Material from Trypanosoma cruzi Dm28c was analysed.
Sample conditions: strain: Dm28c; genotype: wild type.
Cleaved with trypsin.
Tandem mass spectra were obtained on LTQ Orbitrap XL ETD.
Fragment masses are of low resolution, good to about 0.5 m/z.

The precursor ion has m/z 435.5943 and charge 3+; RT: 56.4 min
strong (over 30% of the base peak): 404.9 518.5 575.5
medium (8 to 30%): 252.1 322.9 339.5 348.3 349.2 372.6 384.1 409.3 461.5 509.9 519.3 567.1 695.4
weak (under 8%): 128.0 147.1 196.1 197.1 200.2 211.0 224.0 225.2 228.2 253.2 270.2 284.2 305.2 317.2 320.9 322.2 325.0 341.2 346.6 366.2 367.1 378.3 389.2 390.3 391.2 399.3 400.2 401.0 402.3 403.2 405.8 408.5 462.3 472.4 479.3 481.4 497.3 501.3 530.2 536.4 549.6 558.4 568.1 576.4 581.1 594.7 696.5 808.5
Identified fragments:
147.1  y1
317.2  y3
284.2  y5 2+
695.4  y6
348.3  y6 2+
808.5  y7
404.9  y7 2+
461.5  y8 2+
518.5  y9 2+
575.5  y10 2+
384.1  b3
497.3  b4
252.1  b2-H2O
567.1  y5 or y10-NH3 2+
696.5  y6 isotope
Potential peptides:
* (ac)-LNNLLQHIAVK [leaning, 75%]
Precursor neutral mass: 1303.761 Da